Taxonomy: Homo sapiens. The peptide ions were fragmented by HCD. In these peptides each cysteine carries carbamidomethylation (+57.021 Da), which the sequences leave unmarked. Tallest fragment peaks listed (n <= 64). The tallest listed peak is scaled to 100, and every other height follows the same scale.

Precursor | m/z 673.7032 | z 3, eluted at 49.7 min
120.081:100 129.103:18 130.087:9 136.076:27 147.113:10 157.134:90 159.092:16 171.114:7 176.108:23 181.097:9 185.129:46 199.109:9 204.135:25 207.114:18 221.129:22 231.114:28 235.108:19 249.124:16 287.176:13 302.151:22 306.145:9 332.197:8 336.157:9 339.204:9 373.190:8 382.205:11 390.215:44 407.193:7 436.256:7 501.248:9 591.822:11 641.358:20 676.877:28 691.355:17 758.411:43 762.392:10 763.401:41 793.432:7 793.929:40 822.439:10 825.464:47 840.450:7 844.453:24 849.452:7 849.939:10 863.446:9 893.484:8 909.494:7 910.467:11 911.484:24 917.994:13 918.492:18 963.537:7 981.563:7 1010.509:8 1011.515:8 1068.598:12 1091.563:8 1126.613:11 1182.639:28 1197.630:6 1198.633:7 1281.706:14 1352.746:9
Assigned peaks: y1 +K at 147.113, y2 +G at 204.135, y3 +W at 390.215, y7 at 825.464, y8 +R at 981.563, y9 +S at 1068.598, y10 +N at 1182.639, y10^2+ at 591.822, y11 +V at 1281.706, y11^2+ at 641.358, y12 +A at 1352.746, y12^2+ at 676.877, y13^2+ +Y at 758.411, y14^2+ +A at 793.929, y15^2+ +T at 844.453, y16^2+ +F at 917.994, b2 +AL at 185.129, b3 +F at 332.197, y1-H2O at 129.103, y1-NH3 at 130.087, y3-NH3 at 373.190, y4-NH3 at 501.248, a2 at 157.134, internal AV at 171.114, internal AY-CO at 207.114, internal FT-CO at 221.129, internal FT-H2O at 231.114, internal AY at 235.108, internal FT at 249.124, internal AYA at 306.145, internal TAY at 336.157, internal PLQ at 339.204, internal TAYA at 407.193, internal PPLQ at 436.256, immonium F at 120.081, immonium Y at 136.076, immonium W at 159.092, y16^2+ isotope at 918.492
Candidate peptides:
1) ALFTAYAVNSRPPLQWGK, firm, 99%
Monoisotopic mass: 2018.0738 Da
Bonds covered: 13 of 17
Protein's organism: Homo sapiens
Precursor neutral mass: 2018.088 Da
Stretches of unproven order: A1-L2, P12-Q15